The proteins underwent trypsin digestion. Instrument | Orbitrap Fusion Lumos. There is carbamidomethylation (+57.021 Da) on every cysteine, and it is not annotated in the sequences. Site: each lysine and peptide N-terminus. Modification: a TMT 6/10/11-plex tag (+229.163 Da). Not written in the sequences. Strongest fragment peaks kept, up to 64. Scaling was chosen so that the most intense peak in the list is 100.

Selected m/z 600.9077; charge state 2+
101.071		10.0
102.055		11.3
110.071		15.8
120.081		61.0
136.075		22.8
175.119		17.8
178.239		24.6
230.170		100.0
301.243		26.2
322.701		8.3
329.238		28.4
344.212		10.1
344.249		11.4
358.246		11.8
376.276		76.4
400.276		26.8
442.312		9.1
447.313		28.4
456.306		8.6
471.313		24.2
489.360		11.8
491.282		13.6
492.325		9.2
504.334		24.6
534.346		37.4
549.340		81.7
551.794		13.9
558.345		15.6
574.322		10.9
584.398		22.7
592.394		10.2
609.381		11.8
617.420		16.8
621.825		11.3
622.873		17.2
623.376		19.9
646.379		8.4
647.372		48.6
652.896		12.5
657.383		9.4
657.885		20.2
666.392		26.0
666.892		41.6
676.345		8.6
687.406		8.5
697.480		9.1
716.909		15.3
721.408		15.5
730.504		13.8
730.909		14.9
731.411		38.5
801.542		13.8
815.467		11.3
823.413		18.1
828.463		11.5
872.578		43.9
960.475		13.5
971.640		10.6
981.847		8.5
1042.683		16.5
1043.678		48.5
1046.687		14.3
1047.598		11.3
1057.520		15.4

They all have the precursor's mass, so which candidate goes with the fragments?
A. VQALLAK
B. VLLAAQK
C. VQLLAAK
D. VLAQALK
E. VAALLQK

E, sequence VAALLQK.

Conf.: very high, 99%
Identified fragments: imm Q 101.071, cleaved tag 230.170, a1 301.243, b1 329.238, y1 376.276, b2 400.276, b3 471.313, y2 504.334, b4 584.398, precursor-NH3^2 592.394, y3 617.420, b5 697.480, y4 730.504, y5 801.542, y6 872.578